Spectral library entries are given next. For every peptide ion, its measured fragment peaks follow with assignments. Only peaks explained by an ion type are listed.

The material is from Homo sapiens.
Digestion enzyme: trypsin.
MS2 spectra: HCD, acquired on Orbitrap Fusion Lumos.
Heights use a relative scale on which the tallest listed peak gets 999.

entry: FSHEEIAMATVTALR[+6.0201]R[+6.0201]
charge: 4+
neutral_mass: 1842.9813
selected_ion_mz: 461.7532
mass: [173.093, 173.129, 175.091, 181.140, 201.124, 203.086, 225.099, 267.109, 304.133, 314.719, 354.158, 364.254, 372.167, 378.142, 396.152, 414.777, 441.291, 450.296, 483.184, 501.211, 506.811, 510.357, 515.817, 527.383, 551.336, 602.259, 611.405, 612.244, 628.431, 630.254, 710.473, 715.345, 743.339, 811.522, 814.376, 882.559]
RelativeIntensity: [65, 189, 153, 287, 91, 115, 94, 86, 49, 103, 47, 152, 123, 71, 77, 434, 133, 999, 97, 170, 69, 84, 711, 61, 409, 73, 280, 59, 150, 470, 98, 47, 174, 74, 148, 64]
assignment: ["internal AT", "internal TV-CO", "internal AM-CO", "y1", "internal TV", "internal AM", "internal SH", "internal HE", "internal MAT", "y5 2+", "b3-H2O", "y6 2+", "b3", "internal HEE-H2O", "internal HEE", "y7 2+", "y8-H2O 2+", "y8 2+", "internal SHEE", "b4", "y9-H2O 2+", "y4-NH3", "y9 2+", "y4", "y10 2+", "a5", "y5-NH3", "b5-H2O", "y5", "b5", "y6-NH3", "a6", "b6", "y7-NH3", "b7", "y8-NH3"]
Conf.: secure, 99%